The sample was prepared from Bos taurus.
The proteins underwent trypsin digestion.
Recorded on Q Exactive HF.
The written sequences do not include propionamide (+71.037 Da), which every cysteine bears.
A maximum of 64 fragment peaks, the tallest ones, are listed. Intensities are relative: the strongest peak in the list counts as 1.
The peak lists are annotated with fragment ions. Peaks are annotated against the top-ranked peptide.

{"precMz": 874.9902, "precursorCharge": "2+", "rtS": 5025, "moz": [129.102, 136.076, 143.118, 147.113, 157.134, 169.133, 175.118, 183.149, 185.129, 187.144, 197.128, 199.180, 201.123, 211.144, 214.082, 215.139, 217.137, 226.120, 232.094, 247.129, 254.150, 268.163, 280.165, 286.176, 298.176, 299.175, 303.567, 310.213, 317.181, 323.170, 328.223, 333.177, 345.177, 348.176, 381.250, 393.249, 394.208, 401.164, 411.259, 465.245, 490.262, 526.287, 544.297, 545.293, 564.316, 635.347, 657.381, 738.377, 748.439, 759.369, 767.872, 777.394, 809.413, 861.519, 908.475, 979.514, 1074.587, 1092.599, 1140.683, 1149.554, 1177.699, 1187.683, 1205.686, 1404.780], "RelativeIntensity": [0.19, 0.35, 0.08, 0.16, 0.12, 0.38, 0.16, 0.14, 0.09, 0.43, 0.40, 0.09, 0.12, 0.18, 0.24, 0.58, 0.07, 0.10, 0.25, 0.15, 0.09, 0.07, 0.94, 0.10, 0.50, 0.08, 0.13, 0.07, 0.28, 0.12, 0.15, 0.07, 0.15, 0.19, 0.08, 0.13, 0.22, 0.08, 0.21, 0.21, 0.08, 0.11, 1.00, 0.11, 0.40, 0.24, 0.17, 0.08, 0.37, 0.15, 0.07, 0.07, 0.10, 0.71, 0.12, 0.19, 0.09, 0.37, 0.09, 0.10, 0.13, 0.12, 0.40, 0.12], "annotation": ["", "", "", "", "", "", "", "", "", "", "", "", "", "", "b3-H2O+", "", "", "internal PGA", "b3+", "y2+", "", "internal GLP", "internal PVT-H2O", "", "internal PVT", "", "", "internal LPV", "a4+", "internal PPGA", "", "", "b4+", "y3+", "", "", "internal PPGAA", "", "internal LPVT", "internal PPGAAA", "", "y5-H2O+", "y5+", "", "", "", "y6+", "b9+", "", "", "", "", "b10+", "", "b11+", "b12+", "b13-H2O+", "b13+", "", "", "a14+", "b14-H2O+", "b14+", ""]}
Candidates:
- SSGLPPGAAAVALLPVTLD (high)
Modified residues: none | Monoisotopic mass: 1747.9720 Da | Intensity explained: 48% | Bonds covered: 10 of 18 | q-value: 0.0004 | Precursor neutral mass: 1747.966 Da